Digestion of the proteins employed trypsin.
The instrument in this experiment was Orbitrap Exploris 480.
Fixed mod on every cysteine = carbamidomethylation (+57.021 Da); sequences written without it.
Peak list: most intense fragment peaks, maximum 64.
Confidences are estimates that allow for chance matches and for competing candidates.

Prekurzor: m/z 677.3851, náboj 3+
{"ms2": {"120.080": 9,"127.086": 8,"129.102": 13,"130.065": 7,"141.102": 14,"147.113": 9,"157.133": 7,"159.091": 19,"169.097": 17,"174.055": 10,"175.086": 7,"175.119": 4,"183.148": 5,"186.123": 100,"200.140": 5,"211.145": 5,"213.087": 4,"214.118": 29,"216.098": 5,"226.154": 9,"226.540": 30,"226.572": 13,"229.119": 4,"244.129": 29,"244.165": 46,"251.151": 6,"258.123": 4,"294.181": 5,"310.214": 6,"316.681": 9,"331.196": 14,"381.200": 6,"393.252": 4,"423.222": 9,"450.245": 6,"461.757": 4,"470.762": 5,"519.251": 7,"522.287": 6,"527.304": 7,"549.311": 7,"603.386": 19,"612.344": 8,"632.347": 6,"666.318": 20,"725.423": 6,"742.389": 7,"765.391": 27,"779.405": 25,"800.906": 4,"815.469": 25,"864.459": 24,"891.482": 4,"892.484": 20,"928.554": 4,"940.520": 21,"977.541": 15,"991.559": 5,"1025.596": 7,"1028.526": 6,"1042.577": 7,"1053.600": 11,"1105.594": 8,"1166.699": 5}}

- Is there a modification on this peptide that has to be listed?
  No modification to report.

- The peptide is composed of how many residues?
  Peptide length = 17 residues.

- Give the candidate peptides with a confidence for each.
  LRDVQISQILVVFTNER
Reliability: 99%

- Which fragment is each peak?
  120.080: imm F
127.086: b2-NH3²⁺
175.119: y1
461.757: b8-H2O²⁺
470.762: b8²⁺
519.251: y4
527.304: b9²⁺
549.311: y14³⁺
612.344: b5
666.318: y5
725.423: b6
765.391: y6
864.459: y7
940.520: b8
977.541: y8
1053.600: b9
1166.699: b10